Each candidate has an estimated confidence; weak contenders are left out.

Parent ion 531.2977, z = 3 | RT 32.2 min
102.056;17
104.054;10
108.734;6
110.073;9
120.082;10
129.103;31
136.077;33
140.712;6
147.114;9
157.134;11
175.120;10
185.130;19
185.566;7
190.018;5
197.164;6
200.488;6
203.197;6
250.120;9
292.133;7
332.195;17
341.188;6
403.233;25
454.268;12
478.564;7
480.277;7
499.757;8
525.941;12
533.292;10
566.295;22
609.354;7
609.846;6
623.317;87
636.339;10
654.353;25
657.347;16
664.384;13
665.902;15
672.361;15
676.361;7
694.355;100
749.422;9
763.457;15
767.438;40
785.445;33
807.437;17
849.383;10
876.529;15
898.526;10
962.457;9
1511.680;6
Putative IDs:
#1 ETKLAELLAGYAGQK	0.99
Calculated monoisotopic mass: 1590.8617 Da
Matched intensity: 66%
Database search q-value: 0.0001
Taxon: Acididesulfobacillus acetoxydans
Measured neutral mass: 1590.871 Da
Order not shown by the fragments: E1-E6, G13-Q14
Explained peaks:
147.11,y1
332.20,y3
403.23,y4
566.30,y5
623.32,y6
694.36,y7
807.44,y8
672.36,b6
785.45,b7
898.53,b8
129.10,y1-H2O
341.19,b3-H2O
454.27,b4-H2O
654.35,b6-H2O
767.44,b7-H2O
102.06,a1
157.13,LA-CO internal
185.13,LA internal
292.13,AGY internal
136.08,immonium Y

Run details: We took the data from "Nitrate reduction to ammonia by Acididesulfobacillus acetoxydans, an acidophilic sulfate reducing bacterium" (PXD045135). Sample source (organism): Acididesulfobacillus acetoxydans. Recorded for this sample: strain: DSM 29876; material: cells; medium: anoxic basal medium with glycerol and yeast extract; time: mid-exponential phase; treatment: sulfate as electron acceptor (20 mM sulfate). Protease: trypsin. The peptide ions were fragmented by HCD; the mass spectrometer was Orbitrap Exploris 480.